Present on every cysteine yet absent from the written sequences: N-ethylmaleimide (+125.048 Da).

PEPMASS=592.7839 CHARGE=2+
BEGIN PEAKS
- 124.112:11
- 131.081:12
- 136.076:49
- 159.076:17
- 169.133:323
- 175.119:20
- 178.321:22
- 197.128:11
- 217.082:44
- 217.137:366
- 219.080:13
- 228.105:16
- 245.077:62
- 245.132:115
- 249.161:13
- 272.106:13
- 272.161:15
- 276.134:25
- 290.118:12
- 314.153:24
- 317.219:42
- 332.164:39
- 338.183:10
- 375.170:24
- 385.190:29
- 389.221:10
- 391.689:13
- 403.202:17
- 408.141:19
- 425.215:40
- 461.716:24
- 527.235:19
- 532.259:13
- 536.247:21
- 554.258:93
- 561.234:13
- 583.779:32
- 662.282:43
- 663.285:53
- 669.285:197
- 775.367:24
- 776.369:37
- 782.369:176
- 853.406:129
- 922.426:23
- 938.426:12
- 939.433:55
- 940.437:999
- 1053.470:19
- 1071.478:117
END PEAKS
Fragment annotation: 175.119 y1 +R, 338.183 y2 +Y, 425.215 y3 +S, 554.258 y4 +E, 669.285 y5 +D, 782.369 y6 +L, 391.689 y6++, 853.406 y7 +A, 940.437 y8 +S, 1071.478 y9 +M, 536.247 y9++, 245.132 b2 +LM, 332.164 b3 +S, 403.202 b4 +A, 922.426 y8-H2O, 461.716 y8-H2O++, 1053.470 y9-H2O, 527.235 y9-H2O++, 314.153 b3-H2O, 385.190 b4-H2O, 217.137 a2, 583.779 precursor-H2O++, 131.081 int SA-CO, 159.076 int SA, 217.082 int ES, 219.080 int MS, 272.106 int MSA-H2O, 272.161 int SAL, 290.118 int MSA, 136.076 immonium Y
Proposed sequence: LMSALDESYR
Conf.: 0.99
PTMs: none
Formula: C50H81N13O18S
Backbone bonds with an ion: 9 of 9
Likely also present: DEYITADCK (2+, m/z 591.75): 245.077 b2, 375.170 y2, 408.141 b3, 561.234 y4, 662.282 y5, 775.367 y6, 938.426 y7

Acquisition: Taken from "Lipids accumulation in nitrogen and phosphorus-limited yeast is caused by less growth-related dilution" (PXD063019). Species listed for the study: Yarrowia lipolytica and Rhodotorula toruloides. Conditions of this sample: strain: IFO0880; material: cells; method: label-free data-dependent acquisition, Orbitrap Fusion Lumos. The digesting enzyme was trypsin. Fragmented by HCD.